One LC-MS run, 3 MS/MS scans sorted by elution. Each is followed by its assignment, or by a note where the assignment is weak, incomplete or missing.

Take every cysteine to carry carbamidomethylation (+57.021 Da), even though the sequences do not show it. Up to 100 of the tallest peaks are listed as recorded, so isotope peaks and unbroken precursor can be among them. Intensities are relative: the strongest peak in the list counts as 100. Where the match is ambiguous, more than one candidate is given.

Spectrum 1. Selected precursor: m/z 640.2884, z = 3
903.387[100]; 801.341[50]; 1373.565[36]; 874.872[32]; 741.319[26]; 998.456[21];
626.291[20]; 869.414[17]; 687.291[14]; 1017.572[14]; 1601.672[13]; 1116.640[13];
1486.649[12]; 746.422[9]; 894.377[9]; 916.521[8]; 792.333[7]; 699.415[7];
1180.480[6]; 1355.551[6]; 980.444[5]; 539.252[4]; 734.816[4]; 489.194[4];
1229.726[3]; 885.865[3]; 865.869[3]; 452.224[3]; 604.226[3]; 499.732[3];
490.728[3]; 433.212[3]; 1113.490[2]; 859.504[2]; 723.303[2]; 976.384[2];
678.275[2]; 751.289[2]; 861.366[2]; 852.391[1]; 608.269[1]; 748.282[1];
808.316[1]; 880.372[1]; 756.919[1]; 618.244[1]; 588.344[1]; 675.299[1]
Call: IGFDLD(-h2o)YDEKDSSYNR
Est. probability: 75%
Other possibilities: IGFDLDYD(-h2o)EKDSSYNR (prob. 10%)
Localization is not certain.
Ion assignments for the first candidate: 903.387 -> y15^2+; 801.341 -> y13^2+; 1373.565 -> y11; 874.872 -> y14^2+; 741.319 -> y6; 998.456 -> y8; 626.291 -> y5; 869.414 -> y7; 687.291 -> y11^2+; 1601.672 -> y13; 1486.649 -> y12; 894.377 -> y15-H2O^2+; 792.333 -> y13-H2O^2+; 1355.551 -> y11-H2O; 980.444 -> y8-H2O; 734.816 -> y12-H2O^2+; 865.869 -> y14-H2O^2+; 452.224 -> y3; 499.732 -> y8^2+; 490.728 -> y8-H2O^2+; 433.212 -> b4; 1113.490 -> y9; 723.303 -> y6-H2O; 678.275 -> y11-H2O^2+; 852.391 -> y7-NH3

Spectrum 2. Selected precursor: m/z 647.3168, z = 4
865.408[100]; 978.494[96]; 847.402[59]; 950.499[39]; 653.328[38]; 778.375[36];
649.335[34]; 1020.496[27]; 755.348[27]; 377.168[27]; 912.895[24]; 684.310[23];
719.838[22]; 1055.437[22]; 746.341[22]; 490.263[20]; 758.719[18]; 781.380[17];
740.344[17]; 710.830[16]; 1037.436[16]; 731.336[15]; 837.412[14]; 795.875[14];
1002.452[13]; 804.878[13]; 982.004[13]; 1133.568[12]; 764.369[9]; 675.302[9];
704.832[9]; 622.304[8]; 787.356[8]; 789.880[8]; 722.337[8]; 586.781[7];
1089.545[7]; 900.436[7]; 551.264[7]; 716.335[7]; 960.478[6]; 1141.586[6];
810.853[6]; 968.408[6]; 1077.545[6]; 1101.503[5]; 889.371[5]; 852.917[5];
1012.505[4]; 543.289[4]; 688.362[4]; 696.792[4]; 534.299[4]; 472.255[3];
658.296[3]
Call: no confident match

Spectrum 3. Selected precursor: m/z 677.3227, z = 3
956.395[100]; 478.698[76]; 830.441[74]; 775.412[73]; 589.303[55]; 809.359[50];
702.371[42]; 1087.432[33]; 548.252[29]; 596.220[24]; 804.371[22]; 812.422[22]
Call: (fo)-AHPDVFNM(ox)MLQILEDGR
Est. probability: 30%
Ion assignments: 956.395 -> b8; 478.698 -> b8^2+; 830.441 -> y7; 589.303 -> y5; 809.359 -> b7; 702.371 -> y6; 1087.432 -> b9; 548.252 -> b5; 812.422 -> y7-H2O

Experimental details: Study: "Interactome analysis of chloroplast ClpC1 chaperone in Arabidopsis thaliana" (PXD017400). Sample organism: Arabidopsis thaliana. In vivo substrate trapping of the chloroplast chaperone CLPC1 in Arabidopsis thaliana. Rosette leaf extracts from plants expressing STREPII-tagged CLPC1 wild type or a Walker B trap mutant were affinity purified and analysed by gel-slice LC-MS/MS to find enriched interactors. Conditions of this sample: material: rosette leaf, StrepTactin affinity eluate. The proteins were cleaved with trypsin. What were the spectra measured on? Q Exactive.